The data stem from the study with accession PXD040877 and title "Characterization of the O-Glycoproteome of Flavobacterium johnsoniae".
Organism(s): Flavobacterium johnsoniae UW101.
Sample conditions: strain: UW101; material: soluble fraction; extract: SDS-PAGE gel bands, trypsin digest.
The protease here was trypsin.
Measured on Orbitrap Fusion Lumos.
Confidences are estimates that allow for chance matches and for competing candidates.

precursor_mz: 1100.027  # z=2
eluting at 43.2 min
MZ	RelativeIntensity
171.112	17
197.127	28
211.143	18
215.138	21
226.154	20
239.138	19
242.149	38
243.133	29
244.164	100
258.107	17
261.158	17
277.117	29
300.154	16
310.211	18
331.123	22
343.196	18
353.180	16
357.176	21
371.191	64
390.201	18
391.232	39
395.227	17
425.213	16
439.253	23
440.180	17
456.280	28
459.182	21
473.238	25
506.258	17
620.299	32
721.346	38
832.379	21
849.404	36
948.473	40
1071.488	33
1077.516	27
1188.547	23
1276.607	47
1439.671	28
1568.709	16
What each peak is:
244.164	y2
391.232	y3
506.258	y4
620.299	y5
721.346	y6
849.404	y7
948.473	y8
1077.516	y9
1276.607	y11
1439.671	y12
1568.709	y13
242.149	b3
371.191	b4
226.154	y2-H2O
832.379	y7-NH3
1188.547	y10-NH3
353.180	b4-H2O
343.196	a4
171.112	int GI
215.138	int IE-CO
243.133	int IE
258.107	int QE
261.158	int LF
277.117	int FE
300.154	int GIE
331.123	int TND
357.176	int QEV
390.201	int ELF
440.180	int FEY
459.182	int QTND
Match: AGIELFEYAQEVQTNDFPK
Estimated confidence: 0.99
Competing matches: none
Molecular formula: C100H147N23O33
Calculated mass: 2198.0532 Da
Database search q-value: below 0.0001
Source protein: Hypothetical lipoprotein (Fjoh_3981, A5FCS6)
Position in protein: 110-128
Measured neutral mass: 2198.039 Da